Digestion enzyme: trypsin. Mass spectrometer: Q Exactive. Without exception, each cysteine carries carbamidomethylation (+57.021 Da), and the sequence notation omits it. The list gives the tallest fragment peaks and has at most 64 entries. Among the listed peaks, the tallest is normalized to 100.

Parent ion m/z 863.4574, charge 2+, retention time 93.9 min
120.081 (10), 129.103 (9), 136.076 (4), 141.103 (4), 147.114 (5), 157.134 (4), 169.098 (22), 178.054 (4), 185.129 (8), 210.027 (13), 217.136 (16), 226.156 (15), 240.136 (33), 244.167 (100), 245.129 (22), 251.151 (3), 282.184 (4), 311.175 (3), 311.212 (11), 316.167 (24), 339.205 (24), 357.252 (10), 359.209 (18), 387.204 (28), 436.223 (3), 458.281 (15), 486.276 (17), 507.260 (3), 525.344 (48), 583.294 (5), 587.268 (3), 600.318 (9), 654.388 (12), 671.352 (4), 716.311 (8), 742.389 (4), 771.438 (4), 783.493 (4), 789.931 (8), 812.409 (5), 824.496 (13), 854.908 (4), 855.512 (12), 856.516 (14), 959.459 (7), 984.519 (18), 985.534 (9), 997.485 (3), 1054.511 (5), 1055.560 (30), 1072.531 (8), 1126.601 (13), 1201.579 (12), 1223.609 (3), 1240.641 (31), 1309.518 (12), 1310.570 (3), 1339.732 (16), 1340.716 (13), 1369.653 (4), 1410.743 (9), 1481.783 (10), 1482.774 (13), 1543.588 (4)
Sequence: FPAAVNAACGIEPALPK
Assignment confidence: secure, 99%
PTMs: only the fixed ones; Formula: C78H124N20O22S; Calculated mass: 1724.8920 Da; Mass error: +4.8 ppm; Share of listed intensity explained: 82%; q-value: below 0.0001; Observed mass: 1724.900 Da
Peak labels: 120.081 immonium F; 129.103 y1-H2O; 141.103 int. PA-CO; 147.114 y1; 157.134 int. AL-CO; 169.098 int. PA; 185.129 int. AL; 217.136 a2; 226.156 y2-H2O; 240.136 int. PAA; 244.167 y2; 245.129 b2; 282.184 int. PAL; 316.167 b3; 339.205 int. PAAV; 357.252 y3; 359.209 a4; 387.204 b4; 458.281 a5; 486.276 b5; 525.344 y5; 583.294 b6-NH3; 600.318 b6; 654.388 y6; 671.352 b7; 742.389 b8; 789.931 y16++; 824.496 y8; 959.459 b10; 984.519 y9; 1054.511 b11-H2O; 1055.560 y10; 1072.531 b11; 1126.601 y11; 1201.579 b12; 1223.609 y12-NH3; 1240.641 y12; 1339.732 y13; 1369.653 b14; 1410.743 y14; 1481.783 y15; 1482.774 b15